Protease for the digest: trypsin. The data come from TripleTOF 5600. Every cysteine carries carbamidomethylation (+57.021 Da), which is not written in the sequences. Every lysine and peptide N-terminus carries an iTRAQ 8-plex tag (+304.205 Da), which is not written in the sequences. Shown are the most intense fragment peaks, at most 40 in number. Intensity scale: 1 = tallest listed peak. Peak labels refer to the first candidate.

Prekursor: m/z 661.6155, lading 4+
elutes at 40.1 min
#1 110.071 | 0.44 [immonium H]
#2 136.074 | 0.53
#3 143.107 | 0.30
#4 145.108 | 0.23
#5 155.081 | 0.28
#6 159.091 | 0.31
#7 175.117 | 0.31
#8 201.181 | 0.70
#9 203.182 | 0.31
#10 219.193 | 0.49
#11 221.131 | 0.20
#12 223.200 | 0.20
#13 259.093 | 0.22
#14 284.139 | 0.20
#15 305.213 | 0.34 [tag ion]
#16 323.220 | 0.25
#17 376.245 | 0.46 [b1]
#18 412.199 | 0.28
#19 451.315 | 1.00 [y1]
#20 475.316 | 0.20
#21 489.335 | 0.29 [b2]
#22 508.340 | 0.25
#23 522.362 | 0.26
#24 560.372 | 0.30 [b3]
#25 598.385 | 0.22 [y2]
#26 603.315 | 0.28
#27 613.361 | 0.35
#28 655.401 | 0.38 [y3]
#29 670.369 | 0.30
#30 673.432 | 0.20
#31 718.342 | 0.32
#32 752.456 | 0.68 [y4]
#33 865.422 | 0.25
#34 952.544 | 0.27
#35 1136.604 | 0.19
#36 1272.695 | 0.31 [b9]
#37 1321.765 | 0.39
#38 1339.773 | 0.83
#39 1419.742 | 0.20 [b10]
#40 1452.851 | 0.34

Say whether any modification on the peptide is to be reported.
No modifications to list.

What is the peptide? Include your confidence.
AIALEEGFHFEETLPGFK, probability 99%